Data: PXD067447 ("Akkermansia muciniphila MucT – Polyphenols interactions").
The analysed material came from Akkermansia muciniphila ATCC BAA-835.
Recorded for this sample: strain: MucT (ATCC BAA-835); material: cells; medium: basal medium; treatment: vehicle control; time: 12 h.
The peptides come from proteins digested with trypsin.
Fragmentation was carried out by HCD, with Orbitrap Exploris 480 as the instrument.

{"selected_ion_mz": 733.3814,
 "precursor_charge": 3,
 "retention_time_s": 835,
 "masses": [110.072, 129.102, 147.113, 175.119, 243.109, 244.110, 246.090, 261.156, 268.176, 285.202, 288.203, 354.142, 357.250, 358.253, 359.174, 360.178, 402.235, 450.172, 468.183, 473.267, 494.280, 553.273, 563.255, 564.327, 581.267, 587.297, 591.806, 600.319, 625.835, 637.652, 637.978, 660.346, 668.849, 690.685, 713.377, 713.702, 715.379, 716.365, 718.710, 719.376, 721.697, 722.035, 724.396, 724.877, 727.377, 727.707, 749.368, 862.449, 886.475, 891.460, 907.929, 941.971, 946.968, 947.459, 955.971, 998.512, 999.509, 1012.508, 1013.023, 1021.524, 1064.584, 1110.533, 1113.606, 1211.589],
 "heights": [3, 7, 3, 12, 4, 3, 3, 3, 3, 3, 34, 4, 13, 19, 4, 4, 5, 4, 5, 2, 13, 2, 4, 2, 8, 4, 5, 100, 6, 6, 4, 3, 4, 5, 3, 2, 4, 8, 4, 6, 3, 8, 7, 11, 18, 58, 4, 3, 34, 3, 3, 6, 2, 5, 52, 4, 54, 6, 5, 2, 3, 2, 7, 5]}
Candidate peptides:
  KRVSQMTRPDHISNMEIR - 0.99
Theoretical neutral mass: 2197.1208 Da; Precursor error: +0.7 ppm; Share of listed intensity explained: 64%; Backbone bonds with an ion: 10 of 17; Protein match: ATPase AAA-2 domain protein (Amuc_0059, B2ULB6); Organism: Akkermansia muciniphila; Precursor neutral mass: 2197.122 Da; Residues whose order the peaks leave open: S4-R8, P9-D10, S13-M15
Ion assignments:
110.07 immonium H
175.12 y1+
246.09 NM internal
268.18 b2-NH3+
285.20 b2+
288.20 y2+
494.28 b8++
591.81 b10-NH3++
600.32 b10++
660.35 b11-NH3++
668.85 b11++
690.69 y17+++
713.38 b6-NH3+
727.38 p-H2O+++
727.71 p-NH3+++
749.37 y6+
862.45 y7+
891.46 b15++
907.93 y15++
946.97 b16-H2O++
947.46 b16-NH3++
955.97 b16++
999.51 y8+
1012.51 b17++
1211.59 y10+
Probable second peptide in the scan: ESHNLPTTGQLNR, charge 2, m/z 733.87; its peaks: b3+ 354.14, b4+ 468.18, b5+ 581.27, y8+ 886.48, y10+ 1113.61